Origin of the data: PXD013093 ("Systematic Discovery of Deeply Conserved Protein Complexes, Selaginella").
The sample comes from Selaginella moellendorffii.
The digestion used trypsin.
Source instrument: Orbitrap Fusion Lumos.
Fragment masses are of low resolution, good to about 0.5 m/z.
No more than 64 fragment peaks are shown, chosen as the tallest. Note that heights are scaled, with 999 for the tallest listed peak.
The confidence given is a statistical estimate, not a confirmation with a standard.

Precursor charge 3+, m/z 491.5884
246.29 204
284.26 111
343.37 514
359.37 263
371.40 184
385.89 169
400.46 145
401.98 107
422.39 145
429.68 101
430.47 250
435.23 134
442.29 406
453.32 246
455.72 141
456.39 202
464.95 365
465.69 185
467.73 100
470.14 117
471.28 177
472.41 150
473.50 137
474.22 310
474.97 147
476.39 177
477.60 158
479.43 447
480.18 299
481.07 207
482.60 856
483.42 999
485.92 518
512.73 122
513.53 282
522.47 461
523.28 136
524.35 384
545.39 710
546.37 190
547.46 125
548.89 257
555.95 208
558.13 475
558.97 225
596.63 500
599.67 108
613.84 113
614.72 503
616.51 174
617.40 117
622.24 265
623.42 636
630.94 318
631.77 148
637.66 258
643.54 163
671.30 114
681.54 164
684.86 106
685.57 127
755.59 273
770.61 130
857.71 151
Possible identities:
1. AETHALFSADAIAR - 0.99
PTMs: none
Formula: C64H101N19O21
Precursor error: +1.0 ppm
Cleavages seen: 8 of 13
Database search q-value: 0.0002
Neutral mass: 1471.743 Da
Ions assigned: 482.60 is y9++, 545.39 is y5, 623.42 is b6, 485.92 is precursor-H2O+++, 614.72 is b12++, 558.13 is b11++, 522.47 is b10++, 464.95 is b9++, 359.37 is y3, 430.47 is y4, 246.29 is y2, 546.37 is y5 isotope, 616.51 is y6, 385.89 is b7++, 770.61 is b7, 284.26 is b3-H2O